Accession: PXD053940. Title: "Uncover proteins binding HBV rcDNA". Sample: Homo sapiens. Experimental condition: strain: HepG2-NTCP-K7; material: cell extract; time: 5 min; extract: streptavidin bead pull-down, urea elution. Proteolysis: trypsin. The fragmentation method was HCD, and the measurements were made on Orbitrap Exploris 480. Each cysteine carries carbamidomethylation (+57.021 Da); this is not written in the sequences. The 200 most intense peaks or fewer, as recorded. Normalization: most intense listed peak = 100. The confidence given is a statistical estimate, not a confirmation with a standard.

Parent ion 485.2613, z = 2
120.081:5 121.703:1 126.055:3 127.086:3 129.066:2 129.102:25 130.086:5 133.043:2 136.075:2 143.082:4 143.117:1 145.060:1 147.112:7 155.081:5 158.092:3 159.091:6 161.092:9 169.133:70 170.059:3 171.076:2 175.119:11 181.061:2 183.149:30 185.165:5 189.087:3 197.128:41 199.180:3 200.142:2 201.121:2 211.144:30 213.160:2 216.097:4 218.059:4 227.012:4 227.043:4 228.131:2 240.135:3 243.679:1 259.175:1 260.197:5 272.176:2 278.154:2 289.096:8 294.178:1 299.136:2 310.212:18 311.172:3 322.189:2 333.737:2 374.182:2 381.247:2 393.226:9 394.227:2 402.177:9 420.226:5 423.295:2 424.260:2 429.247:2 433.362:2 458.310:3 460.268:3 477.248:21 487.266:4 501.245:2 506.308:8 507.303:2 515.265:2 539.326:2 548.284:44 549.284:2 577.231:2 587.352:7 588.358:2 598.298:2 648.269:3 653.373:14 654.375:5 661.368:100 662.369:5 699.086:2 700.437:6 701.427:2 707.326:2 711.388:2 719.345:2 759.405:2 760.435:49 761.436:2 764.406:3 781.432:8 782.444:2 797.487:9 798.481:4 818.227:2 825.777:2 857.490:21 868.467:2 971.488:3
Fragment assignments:
* 175.119 = y1+ +R
* 322.189 = y2+ +F
* 393.226 = y3+ +A
* 506.308 = y4+ +I
* 653.373 = y5+ +F
* 781.432 = y6+ +Q
* 868.467 = y7+ +S
* 189.087 = b2+ +TS
* 158.092 = y1-NH3+
* 764.406 = y6-NH3+
* 171.076 = b2-H2O+
* 299.136 = b3-H2O+
* 161.092 = a2+
* 120.081 = imm(F)
* 394.227 = y3+ isotope
* 654.375 = y5+ isotope
Peptide: TSQFIAFR 0.90
Modifications: none
Formula: C45H68N12O12
Calculated mass: 968.5080 Da
Explained intensity: 12%
Bonds covered: 7 of 7
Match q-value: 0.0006
Source protein: DNA helicase B (HELB, Q8NG08)
Residues: 738-745
Stretches of unproven order: none